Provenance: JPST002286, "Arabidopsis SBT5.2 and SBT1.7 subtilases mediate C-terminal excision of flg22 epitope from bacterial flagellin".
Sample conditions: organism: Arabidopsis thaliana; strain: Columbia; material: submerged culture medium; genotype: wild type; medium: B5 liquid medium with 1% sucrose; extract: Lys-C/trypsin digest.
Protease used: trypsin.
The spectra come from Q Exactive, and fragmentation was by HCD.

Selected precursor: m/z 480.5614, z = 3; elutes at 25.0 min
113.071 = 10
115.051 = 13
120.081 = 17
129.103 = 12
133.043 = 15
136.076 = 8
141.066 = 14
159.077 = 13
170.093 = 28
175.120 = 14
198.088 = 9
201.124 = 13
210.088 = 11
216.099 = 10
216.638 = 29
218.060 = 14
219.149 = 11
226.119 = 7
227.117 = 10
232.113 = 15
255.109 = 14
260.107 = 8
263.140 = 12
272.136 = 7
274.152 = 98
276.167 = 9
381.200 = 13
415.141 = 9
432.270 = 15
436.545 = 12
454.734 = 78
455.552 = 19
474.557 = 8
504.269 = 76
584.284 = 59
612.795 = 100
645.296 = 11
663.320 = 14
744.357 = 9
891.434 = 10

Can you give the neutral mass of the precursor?
1438.662 Da, found by subtracting 1.00728 from the m/z and multiplying the difference by 3.

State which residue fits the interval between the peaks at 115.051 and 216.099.
Observed difference: 101.048. Matching residue: threonine (T). Residue mass: 101.048.

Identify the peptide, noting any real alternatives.
GGTGC[+57.0215]VFVDDRTR (prob. 99%)

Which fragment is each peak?
175.12 [y1], 276.17 [y2], 432.27 [y3], 216.64 [y3^2], 274.15 [y4^2], 381.20 [y6^2], 454.73 [y7^2], 504.27 [y8^2], 584.28 [y9^2], 612.80 [y10^2], 663.32 [y11^2], 115.05 [b2], 216.10 [b3], 645.30 [y5-NH3], 891.43 [y7-NH3], 198.09 [b3-H2O], 255.11 [b4-H2O], 415.14 [b5-H2O], 474.56 [p-H2O^3], 141.07 [int GT-H2O], 159.08 [int GT], 218.06 [int GC[+57.0215]], 232.11 [int C[+57.0215]V-CO], 260.11 [int C[+57.0215]V], 272.14 [int DR], 120.08 [immonium F], 133.04 [immonium C(cam)]

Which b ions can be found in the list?
b2 and b3.

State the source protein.
CO(2)-response secreted protease (CRSP, Q9LNU1, Arabidopsis thaliana), residues 428 to 440; it is shared, with other genes numbering 4.

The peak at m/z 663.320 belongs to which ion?
Assignment for m/z 663.320: y11^2, i.e. the last 11 residues (TGCVFVDDRTR), charge 2+.

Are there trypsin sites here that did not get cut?
1: after R11.